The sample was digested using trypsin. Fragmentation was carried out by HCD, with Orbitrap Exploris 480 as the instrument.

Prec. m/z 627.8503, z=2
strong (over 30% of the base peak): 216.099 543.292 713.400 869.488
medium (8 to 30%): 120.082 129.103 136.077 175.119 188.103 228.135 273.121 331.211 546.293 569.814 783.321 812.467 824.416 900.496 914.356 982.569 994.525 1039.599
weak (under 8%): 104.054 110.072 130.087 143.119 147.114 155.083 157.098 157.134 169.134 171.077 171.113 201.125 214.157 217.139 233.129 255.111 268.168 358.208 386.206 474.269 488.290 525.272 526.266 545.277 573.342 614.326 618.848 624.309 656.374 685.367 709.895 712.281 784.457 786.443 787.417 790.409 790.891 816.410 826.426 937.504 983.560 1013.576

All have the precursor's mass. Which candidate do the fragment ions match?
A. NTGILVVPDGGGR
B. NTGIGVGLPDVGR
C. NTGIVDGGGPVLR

Answer: B

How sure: almost certain, 99%
Peak labels: internal-GV-CO (129.10) | internal-GI-CO (143.12) | internal-GV (157.10) | internal-GI (171.11) | y1 (175.12) | a2 (188.10) | b2 (216.10) | internal-GIG (228.14) | b3-H2O (255.11) | internal-GLP (268.17) | b3 (273.12) | y3 (331.21) | a4 (358.21) | b4 (386.21) | b6-NH3 (525.27) | y5-NH3 (526.27) | y5 (543.29) | precursor-H2O^2 (618.85) | y6 (656.37) | y7 (713.40) | y8 (812.47) | y9 (869.49) | y10 (982.57) | y11 (1039.60)